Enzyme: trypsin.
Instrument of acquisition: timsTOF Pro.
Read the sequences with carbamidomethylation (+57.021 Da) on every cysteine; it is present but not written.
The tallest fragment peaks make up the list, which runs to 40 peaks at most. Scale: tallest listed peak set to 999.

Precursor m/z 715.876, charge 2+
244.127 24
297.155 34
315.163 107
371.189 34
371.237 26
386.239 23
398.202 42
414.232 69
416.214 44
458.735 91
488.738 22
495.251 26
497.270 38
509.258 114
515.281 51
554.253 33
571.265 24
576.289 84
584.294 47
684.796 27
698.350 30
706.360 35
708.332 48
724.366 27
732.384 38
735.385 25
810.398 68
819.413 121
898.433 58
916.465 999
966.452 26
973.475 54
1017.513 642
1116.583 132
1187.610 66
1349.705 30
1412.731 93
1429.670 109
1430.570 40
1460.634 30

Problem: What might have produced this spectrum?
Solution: GSVAVTPSGVICQR (prob. 99%)

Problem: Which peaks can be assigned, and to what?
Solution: 576.289 = y4+, 732.384 = y6+, 819.413 = y7+, 916.465 = y8+, 458.735 = y8++, 1017.513 = y9+, 509.258 = y9++, 1116.583 = y10+, 1187.610 = y11+, 244.127 = b3+, 315.163 = b4+, 414.232 = b5+, 515.281 = b6+, 297.155 = b4-H2O+, 497.270 = b6-H2O+, 386.239 = a5+